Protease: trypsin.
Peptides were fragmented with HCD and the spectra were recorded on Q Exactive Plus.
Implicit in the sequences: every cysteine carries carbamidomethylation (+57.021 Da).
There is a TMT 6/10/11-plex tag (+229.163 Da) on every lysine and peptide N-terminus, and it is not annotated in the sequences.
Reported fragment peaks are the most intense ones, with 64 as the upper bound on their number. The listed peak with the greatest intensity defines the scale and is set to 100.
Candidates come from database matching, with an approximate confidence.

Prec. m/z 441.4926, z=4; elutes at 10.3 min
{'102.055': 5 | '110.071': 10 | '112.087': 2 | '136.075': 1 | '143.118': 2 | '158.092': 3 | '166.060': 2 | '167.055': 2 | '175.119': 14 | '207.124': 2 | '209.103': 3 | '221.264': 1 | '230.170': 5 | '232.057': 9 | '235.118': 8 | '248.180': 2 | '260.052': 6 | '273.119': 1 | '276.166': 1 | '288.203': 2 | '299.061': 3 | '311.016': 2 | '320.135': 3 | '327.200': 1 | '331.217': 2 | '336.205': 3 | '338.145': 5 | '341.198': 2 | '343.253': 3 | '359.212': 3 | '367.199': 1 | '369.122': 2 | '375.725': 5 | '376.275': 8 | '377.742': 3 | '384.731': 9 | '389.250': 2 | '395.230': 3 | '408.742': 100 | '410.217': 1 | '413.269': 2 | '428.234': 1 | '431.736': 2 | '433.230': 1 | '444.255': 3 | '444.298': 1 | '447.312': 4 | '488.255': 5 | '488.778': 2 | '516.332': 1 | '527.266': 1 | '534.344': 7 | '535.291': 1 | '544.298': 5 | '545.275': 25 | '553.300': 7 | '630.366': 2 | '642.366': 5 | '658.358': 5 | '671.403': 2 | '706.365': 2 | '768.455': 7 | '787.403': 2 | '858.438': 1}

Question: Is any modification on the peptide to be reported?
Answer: Modifications to report: none.

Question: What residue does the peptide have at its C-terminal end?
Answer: Lysine, written K.

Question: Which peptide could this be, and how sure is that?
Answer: EEGIEAHPHSAK, probability 0.99

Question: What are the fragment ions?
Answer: {"102.06": "Imm-E", "110.07": "Imm-H", "230.17": "whole tag", "320.14": "int. EAH-H2O", "327.20": "y4-H2O 2+", "331.22": "a1", "336.21": "y4 2+", "338.15": "int. EAH", "359.21": "b1", "375.73": "y5-H2O 2+", "376.28": "y1", "384.73": "y5 2+", "444.26": "y6-H2O 2+", "447.31": "y2", "488.26": "b2", "488.78": "y7 2+", "516.33": "y3-H2O", "527.27": "b3-H2O", "534.34": "y3", "544.30": "y8-H2O 2+", "545.28": "b3", "553.30": "y8 2+", "630.37": "a4", "658.36": "b4", "671.40": "y4", "768.46": "y5", "787.40": "b5", "858.44": "b6"}

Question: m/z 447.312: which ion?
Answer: m/z 447.312 is y2: the last 2 residues (AK), charge 1+.

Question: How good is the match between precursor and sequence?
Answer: The error is -0.1 ppm, given a calculated m/z of 441.4927.